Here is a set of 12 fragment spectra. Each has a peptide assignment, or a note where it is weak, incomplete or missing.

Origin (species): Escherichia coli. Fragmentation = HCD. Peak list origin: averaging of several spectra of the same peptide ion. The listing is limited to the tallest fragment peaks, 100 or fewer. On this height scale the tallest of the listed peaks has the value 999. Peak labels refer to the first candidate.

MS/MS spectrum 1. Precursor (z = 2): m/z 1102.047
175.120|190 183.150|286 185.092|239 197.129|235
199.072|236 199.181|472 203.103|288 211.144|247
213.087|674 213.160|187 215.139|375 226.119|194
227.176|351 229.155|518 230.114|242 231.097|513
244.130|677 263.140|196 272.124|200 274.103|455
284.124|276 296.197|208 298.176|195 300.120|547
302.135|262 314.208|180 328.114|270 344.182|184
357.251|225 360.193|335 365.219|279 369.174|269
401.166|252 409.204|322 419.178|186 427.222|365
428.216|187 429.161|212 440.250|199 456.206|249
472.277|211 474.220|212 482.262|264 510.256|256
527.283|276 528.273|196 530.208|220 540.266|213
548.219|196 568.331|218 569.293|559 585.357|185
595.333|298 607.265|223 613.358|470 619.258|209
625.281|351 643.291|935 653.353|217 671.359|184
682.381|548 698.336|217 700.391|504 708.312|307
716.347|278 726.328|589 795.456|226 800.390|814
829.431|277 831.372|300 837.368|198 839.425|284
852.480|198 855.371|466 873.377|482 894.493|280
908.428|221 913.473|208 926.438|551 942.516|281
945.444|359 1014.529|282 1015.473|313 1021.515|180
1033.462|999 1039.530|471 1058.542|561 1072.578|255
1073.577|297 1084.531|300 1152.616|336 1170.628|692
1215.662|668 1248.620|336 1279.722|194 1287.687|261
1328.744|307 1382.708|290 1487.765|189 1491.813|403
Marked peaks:
199.18 → a2
227.18 → b2
272.12 → y3-H2O
274.10 → SGE internal
284.12 → TEA-H2O internal
296.20 → b3-H2O
302.14 → TEA internal
314.21 → b3
419.18 → TTDT internal
427.22 → PDLT internal
482.26 → b5-H2O
528.27 → PDLTT internal
585.36 → a6
613.36 → b6
643.29 → PDLTTD internal
682.38 → b7-H2O
700.39 → b7
708.31 → y7
795.46 → b8-H2O
942.52 → b9
1033.46 → y10
1039.53 → b10-H2O
1152.62 → b11-H2O
1170.63 → b11
1382.71 → b13
Best hit: LISGELSLEDLPDLTTDTEAA
ID confidence: strong
Modified residues: none | Share of listed intensity explained: 29%

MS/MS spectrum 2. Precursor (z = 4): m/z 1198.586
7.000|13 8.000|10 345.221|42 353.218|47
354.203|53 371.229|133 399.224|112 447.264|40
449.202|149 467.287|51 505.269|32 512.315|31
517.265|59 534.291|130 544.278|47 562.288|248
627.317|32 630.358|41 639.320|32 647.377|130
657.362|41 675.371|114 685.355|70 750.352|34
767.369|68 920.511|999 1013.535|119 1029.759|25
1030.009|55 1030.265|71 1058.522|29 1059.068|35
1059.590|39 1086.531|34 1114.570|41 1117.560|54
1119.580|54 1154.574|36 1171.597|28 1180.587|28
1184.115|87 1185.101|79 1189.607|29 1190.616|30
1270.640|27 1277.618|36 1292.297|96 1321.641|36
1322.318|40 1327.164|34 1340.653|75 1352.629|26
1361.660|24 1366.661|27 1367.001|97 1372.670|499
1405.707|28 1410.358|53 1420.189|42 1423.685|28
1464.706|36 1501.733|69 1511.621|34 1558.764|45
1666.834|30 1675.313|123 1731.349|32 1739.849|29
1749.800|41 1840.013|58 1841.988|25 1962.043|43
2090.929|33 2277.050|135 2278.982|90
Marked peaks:
371.23 → a4
399.22 → b4
447.26 → GIYL internal
449.20 → DGIY internal
534.29 → a5
544.28 → b5-H2O
562.29 → b5
647.38 → a6
657.36 → b6-H2O
675.37 → b6
920.51 → y17++
1013.54 → b10
1119.58 → y21++
1171.60 → y11-NH3
1184.12 → y22++
1277.62 → b24++
1321.64 → y37+++
1327.16 → y25++
1340.65 → y38+++
1420.19 → y27++
1501.73 → y28++
1666.83 → y31-NH3++
1675.31 → y31++
1840.01 → y17
Best hit: LDGIYLPGSPSN[Deamidated]VQPHLYGENGDEPDADPGRDLLSMAIINAALER
ID confidence: strong
Modified residues: deamidation on N12 | Share of listed intensity explained: 52% | Source protein: Gamma-glutamyl-gamma-aminobutyrate hydrolase PuuD (puuD, P76038) | Species: Escherichia coli

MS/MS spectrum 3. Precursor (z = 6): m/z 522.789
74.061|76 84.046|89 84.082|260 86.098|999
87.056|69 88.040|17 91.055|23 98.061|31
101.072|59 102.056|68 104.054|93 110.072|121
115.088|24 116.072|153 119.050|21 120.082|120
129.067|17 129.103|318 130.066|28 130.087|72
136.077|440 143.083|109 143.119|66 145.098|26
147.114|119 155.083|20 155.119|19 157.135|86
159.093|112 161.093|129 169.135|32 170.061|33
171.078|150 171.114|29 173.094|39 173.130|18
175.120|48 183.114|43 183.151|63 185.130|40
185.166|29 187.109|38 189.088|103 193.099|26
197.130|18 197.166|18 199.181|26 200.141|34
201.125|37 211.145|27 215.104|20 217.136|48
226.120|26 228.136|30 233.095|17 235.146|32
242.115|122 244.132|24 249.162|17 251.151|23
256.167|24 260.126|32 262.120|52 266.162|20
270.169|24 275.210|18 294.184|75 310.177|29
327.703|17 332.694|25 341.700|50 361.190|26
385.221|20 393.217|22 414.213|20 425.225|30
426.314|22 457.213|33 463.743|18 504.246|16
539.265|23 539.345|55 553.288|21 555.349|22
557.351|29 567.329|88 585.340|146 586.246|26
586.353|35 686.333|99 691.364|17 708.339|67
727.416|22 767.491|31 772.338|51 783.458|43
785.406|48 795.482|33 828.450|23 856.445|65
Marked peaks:
74.06 → y1++
84.05 → E-H2O immonium
84.08 → K-NH3 immonium
86.10 → L/I immonium
87.06 → N immonium
88.04 → D immonium
102.06 → E immonium
110.07 → H immonium
129.10 → y1-H2O
130.09 → y1-NH3
136.08 → Y immonium
147.11 → y1
169.14 → b3-H2O++
275.21 → y2
426.31 → b4
463.74 → y25^6
553.29 → y9++
555.35 → b5
727.42 → y6
828.45 → y7
Best hit: KLLAEAGYTADKPLTIN[Deamidated]LLYNTSDLHKK
ID confidence: moderate
Also possible: KLLAEAGYTADKPLTINLLYN[Deamidated]TSDLHKK - very weak
Localization is not certain.
Source protein: Periplasmic oligopeptide-binding protein OppA (oppA, P23843) | Species: Escherichia coli

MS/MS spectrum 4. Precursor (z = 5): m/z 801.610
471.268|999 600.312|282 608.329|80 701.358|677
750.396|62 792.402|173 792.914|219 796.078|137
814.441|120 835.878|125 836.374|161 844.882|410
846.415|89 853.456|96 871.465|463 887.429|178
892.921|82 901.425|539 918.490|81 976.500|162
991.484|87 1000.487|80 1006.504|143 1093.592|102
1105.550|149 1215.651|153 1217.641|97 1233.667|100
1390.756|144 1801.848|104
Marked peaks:
471.27 → y4
600.31 → y5
701.36 → y6
814.44 → y7
835.88 → b14-H2O++
836.37 → b14-NH3++
844.88 → b14++
853.46 → y8-H2O
871.47 → y8
901.43 → b15++
1093.59 → y21-NH3++
1801.85 → b15
Best hit: LFNN[Deamidated]KPDEHLDYSNIPTVVFSHPPIGTVGLTEPQAR
ID confidence: very weak
Also possible: LFN[Deamidated]NKPDEHLDYSNIPTVVFSHPPIGTVGLTEPQAR - very weak; LFNNKPDEHLDYSN[Deamidated]IPTVVFSHPPIGTVGLTEPQAR - very weak
Localization is not certain.
Source protein: Glutathione reductase (gor, P06715) | Species: Escherichia coli

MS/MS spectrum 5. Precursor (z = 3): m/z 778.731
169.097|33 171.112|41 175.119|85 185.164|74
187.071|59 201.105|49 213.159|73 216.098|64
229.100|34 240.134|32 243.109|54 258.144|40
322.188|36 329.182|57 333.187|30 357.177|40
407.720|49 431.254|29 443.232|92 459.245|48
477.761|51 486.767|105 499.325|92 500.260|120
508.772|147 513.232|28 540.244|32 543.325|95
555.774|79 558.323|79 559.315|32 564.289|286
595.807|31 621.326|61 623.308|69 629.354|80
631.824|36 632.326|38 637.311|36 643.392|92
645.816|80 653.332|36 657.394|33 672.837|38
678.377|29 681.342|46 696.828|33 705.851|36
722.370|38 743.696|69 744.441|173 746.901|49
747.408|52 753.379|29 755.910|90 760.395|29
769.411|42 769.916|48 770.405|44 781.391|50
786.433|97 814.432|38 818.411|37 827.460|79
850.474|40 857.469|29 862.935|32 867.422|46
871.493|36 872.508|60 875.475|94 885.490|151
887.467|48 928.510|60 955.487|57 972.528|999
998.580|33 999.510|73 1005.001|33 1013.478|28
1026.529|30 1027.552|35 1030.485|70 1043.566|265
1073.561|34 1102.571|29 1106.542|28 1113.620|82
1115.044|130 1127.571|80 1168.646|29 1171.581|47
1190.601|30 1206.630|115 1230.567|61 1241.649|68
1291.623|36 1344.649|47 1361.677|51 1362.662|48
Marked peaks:
169.10 → AP internal
171.11 → VA internal
175.12 → y1
187.07 → AN[Deamidated] internal
201.11 → PM-CO internal
229.10 → PM internal
240.13 → TGV-H2O internal
258.14 → TGV internal
322.19 → b3
407.72 → b8++
431.25 → a4
443.23 → b9++
459.25 → b4
477.76 → y9-H2O++
486.77 → y9++
555.77 → b11-H2O++
558.32 → b5
629.35 → b6
637.31 → b12-H2O++
643.39 → y6
672.84 → b13-H2O++
744.44 → y7
786.43 → a8
814.43 → b8
857.47 → y8-H2O
875.48 → y8
972.53 → y9
1026.53 → y10-NH3
1043.57 → y10
1206.63 → y11
1291.62 → b12
1344.65 → b13-H2O
1362.66 → b13
Best hit: LAHHVAQGAN[Deamidated]QYAPMTGVQALR
ID confidence: strong
Also possible: LAHHVAQGANQ[Deamidated]YAPMTGVQALR - very weak
Localization is not certain.
Modified residues: deamidation on N10 | Share of listed intensity explained: 45% | Source protein: Methionine aminotransferase (ybdL, P77806) | Species: Escherichia coli

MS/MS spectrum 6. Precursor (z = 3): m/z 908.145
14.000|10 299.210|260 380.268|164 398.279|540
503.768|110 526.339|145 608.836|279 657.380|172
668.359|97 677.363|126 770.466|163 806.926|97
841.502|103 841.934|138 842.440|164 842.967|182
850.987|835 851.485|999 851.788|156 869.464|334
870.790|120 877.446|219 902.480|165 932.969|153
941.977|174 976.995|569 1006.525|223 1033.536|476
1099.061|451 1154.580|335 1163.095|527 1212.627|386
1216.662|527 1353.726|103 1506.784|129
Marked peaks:
299.21 → b3
380.27 → b4-H2O
398.28 → b4
503.77 → y10++
526.34 → b5
608.84 → y12++
657.38 → b6
668.36 → y13-H2O++
677.36 → y13++
770.47 → b7
841.50 → b8
841.93 → y16++
842.44 → y16++ 13C
869.46 → y9
877.45 → y17++
902.48 → precursor-NH3+++
932.97 → y18-NH3++
977.00 → y19++
1006.53 → y10
1033.54 → y20++
1099.06 → y21++
1154.58 → y22-NH3++
1163.10 → y22++
1212.63 → y23++
1216.66 → y12
1353.73 → y13
1506.78 → b14
Best hit: LGKVQMLAQAAEEHPLHGGTGIAHTR
ID confidence: strong
Modified residues: none | Share of listed intensity explained: 73% | Source protein: Glutamine--fructose-6-phosphate aminotransferase [isomerizing] (glmS, P17169) | Species: Escherichia coli

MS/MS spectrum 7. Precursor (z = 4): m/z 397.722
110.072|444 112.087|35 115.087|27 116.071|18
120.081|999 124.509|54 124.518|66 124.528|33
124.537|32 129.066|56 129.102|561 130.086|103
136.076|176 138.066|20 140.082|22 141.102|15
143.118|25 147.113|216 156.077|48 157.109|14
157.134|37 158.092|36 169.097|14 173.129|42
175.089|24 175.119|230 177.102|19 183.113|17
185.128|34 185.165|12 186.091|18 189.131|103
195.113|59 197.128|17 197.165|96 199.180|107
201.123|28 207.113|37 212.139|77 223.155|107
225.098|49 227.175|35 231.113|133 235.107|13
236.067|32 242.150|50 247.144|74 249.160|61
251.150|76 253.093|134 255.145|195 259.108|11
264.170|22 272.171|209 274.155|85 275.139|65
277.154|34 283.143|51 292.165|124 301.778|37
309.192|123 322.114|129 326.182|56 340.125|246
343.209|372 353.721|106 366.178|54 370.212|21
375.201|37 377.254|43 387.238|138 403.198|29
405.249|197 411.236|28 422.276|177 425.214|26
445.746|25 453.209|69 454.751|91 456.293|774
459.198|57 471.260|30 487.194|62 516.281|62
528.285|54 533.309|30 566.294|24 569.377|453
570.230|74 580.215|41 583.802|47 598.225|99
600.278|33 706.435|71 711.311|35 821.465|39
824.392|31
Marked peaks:
110.07 → H immonium
112.09 → R-NH3 immonium
120.08 → F immonium
136.08 → Y immonium
141.10 → AP-CO internal
157.11 → y1-H2O
157.13 → IA-CO internal
158.09 → y1-NH3
169.10 → AP internal
175.12 → y1
185.13 → IA internal
199.18 → II-CO internal
207.11 → FS-CO internal
223.16 → HI-CO internal
225.10 → DH-CO internal
227.18 → II internal
235.11 → FS internal
242.15 → IQ internal
249.16 → YI-CO internal
251.15 → HI internal
253.09 → DH internal
255.15 → y2-NH3
264.17 → a2
272.17 → y2
274.16 → b2-H2O
275.14 → b2-NH3
277.15 → YI internal
292.17 → b2
322.11 → SDH-H2O internal
326.18 → y3-NH3
340.13 → SDH internal
343.21 → y3
353.72 → y6++
366.18 → DHI internal
375.20 → b6-H2O++
377.25 → a3
387.24 → b3-H2O
405.25 → b3
411.24 → y7++
445.75 → y8-H2O++
453.21 → SDHI internal
454.75 → y8++
456.29 → y4
487.19 → FSDH internal
516.28 → b4-NH3
528.29 → y9++
533.31 → b4
569.38 → y5
583.80 → y10-NH3++
706.44 → y6
821.47 → y7
Best hit: KYIQFSDHIIAPR
ID confidence: very strong
Modified residues: none | Share of listed intensity explained: 69% | Source protein: Metal-binding protein ZinT (zinT, P76344) | Species: Escherichia coli

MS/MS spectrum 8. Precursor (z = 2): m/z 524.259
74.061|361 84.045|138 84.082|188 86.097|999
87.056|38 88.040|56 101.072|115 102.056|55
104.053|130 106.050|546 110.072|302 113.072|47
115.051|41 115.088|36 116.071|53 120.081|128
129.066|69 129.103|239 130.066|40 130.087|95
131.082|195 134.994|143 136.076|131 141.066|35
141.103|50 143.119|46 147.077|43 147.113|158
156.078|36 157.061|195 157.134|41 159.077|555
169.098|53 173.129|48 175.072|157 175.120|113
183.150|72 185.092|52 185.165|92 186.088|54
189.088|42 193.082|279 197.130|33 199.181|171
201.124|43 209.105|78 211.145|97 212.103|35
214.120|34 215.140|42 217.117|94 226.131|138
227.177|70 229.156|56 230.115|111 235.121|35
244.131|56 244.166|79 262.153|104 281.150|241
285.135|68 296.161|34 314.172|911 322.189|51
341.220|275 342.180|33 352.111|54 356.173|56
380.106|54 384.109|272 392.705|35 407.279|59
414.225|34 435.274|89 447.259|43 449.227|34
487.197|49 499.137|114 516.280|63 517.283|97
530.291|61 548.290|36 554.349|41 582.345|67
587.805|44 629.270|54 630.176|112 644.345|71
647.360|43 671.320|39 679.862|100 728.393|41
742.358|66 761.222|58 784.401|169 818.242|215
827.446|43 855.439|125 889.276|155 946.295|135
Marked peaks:
86.10 → L/I immonium
88.04 → y1-H2O
106.05 → y1
110.07 → H immonium
120.08 → F immonium
175.07 → y2-H2O
193.08 → y2
199.18 → a2
227.18 → b2
322.19 → LAH internal
356.17 → AHF internal
392.71 → b7++
407.28 → a4
435.27 → b4
487.20 → HFSD internal
554.35 → a5
582.35 → b5
784.40 → b7
827.45 → a8
855.44 → b8
Best hit: LLAHFSDASS
ID confidence: very strong
Modified residues: none | Share of listed intensity explained: 29%

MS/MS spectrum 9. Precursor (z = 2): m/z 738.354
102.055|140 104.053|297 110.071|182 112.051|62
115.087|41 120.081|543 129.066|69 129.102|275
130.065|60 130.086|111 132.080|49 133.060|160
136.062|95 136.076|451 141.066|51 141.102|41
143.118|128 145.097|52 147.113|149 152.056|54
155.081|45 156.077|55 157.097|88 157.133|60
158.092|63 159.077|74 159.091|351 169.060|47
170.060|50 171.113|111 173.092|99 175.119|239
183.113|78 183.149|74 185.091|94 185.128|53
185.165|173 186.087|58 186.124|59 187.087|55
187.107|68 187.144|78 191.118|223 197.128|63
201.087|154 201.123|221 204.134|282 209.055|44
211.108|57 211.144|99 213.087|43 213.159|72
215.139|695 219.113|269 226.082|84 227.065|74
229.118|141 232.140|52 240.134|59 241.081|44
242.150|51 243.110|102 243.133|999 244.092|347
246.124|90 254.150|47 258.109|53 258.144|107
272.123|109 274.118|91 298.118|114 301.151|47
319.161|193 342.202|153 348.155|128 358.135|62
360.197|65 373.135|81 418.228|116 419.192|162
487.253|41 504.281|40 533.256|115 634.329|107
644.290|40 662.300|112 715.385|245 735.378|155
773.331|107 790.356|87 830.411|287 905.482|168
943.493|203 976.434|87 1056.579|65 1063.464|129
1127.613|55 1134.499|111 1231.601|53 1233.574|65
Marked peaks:
102.06 → E immonium
129.10 → y1-H2O
130.09 → y1-NH3
147.11 → y1
159.09 → W immonium
186.12 → y2-H2O
187.11 → y2-NH3
204.13 → y2
215.14 → a2
240.13 → VAS-H2O internal
243.13 → b2
258.14 → VAS internal
272.12 → VDG internal
301.15 → y3-H2O
319.16 → y3
342.20 → b3
373.14 → QED internal
418.23 → y4
533.26 → y5
644.29 → y6-H2O
662.30 → y6
773.33 → y7-NH3
790.36 → y7
976.43 → y8
1063.46 → y9
1134.50 → y10
1233.57 → y11
Best hit: LEVASWQEDVDGK
ID confidence: very strong
Modified residues: none | Share of listed intensity explained: 37%

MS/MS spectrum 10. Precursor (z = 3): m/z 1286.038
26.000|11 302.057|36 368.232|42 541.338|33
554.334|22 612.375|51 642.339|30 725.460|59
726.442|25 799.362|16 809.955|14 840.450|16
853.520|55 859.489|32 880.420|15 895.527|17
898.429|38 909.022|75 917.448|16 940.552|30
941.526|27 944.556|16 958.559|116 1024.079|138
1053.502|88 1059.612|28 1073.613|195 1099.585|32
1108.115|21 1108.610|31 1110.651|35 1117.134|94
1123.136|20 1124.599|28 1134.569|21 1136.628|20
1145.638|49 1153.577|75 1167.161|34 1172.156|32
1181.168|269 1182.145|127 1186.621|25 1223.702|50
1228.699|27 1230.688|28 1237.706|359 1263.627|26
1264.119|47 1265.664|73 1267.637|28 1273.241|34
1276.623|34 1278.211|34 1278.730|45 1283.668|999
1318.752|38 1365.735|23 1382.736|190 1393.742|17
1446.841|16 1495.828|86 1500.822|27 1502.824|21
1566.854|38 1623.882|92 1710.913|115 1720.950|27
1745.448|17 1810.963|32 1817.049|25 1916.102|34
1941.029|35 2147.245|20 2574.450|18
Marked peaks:
368.23 → y3
541.34 → b5
554.33 → y5
612.38 → b6
642.34 → y13++
725.46 → b7
809.96 → b16++
853.52 → b8
859.49 → b17++
909.02 → b18++
940.55 → b9
958.56 → b19++
1024.08 → b20++
1073.61 → b21++
1099.59 → y11
1108.12 → b22-H2O++
1108.61 → b22-NH3++
1110.65 → b11
1117.13 → b22++
1136.63 → b23-H2O++
1145.64 → b23++
1172.16 → b24-H2O++
1181.17 → b24++
1186.62 → y12
1228.70 → b25-H2O++
1237.71 → b25++
1265.66 → y13-H2O
1278.73 → b26-NH3++
1283.67 → y13
1318.75 → b13
1382.74 → y14
1446.84 → b14
1495.83 → y15
1566.85 → y16
1623.88 → y17
1710.91 → y18
1817.05 → b18
1916.10 → b19
1941.03 → y20
Best hit: LGKELALQSGLAHKGDVVVMVSGALVPSGTTNTASVHVL
ID confidence: very strong
Modified residues: none | Share of listed intensity explained: 76% | Source protein: Pyruvate kinase I (pykF, P0AD61) | Species: Escherichia coli

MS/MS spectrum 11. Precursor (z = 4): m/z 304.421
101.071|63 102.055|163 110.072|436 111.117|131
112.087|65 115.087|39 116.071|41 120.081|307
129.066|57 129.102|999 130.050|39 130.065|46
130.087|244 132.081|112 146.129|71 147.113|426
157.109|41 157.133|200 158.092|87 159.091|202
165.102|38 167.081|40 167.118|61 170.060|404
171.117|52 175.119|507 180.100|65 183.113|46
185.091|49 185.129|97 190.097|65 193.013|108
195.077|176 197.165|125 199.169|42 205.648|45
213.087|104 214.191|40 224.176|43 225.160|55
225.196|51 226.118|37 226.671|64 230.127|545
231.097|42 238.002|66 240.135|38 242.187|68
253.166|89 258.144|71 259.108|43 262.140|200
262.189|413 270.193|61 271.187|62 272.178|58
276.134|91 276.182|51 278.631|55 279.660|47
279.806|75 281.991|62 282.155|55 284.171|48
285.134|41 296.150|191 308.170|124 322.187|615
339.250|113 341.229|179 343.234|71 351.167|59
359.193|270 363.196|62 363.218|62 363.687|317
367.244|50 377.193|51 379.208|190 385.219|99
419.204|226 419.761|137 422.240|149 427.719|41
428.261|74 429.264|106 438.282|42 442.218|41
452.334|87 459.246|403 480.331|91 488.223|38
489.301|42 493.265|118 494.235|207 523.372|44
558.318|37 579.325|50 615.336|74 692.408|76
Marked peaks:
101.07 → Q immonium
102.06 → E immonium
110.07 → H immonium
112.09 → R-NH3 immonium
120.08 → F immonium
157.11 → y1-H2O
158.09 → y1-NH3
175.12 → y1
214.19 → a2
224.18 → b2-H2O
225.16 → b2-NH3
230.13 → y3++
242.19 → b2
279.66 → y4++
308.17 → y5++
322.19 → y2
343.23 → b3
363.69 → y6-NH3++
427.72 → y7-H2O++
442.22 → y3-NH3
459.25 → y3
558.32 → y4
615.34 → y5
Best hit: KITEQGVHFR
ID confidence: very strong
Modified residues: none | Share of listed intensity explained: 32% | Source protein: Queuine tRNA-ribosyltransferase (tgt, P0A847) | Species: Escherichia coli

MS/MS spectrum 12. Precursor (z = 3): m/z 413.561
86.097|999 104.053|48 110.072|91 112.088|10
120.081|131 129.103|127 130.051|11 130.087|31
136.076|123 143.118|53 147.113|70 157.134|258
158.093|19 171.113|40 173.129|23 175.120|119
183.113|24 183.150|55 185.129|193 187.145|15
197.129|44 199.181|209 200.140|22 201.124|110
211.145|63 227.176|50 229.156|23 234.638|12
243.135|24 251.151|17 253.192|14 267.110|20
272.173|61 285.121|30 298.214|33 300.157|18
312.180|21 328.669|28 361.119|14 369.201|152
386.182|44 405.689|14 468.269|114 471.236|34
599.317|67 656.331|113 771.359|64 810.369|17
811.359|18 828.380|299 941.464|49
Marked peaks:
86.10 → L/I immonium
104.05 → M immonium
110.07 → H immonium
112.09 → R-NH3 immonium
143.12 → IG-CO internal
157.13 → a2
158.09 → y1-NH3
171.11 → IG internal
175.12 → y1
185.13 → b2
199.18 → II-CO internal
227.18 → II internal
234.64 → y4++
298.21 → b3
300.16 → y5++
312.18 → y2
328.67 → y6++
361.12 → GN[Deamidated]GM internal
369.20 → y3
386.18 → y7++
468.27 → y4
471.24 → y9++
656.33 → y6
771.36 → y7
811.36 → y8-NH3
828.38 → y8
941.46 → y9
Best hit: LAIIGN[Deamidated]GMVGHR
ID confidence: very strong
Modified residues: deamidation on N6 | Share of listed intensity explained: 73% | Source protein: Nitrite reductase (NADH) large subunit (nirB, P08201) | Species: Escherichia coli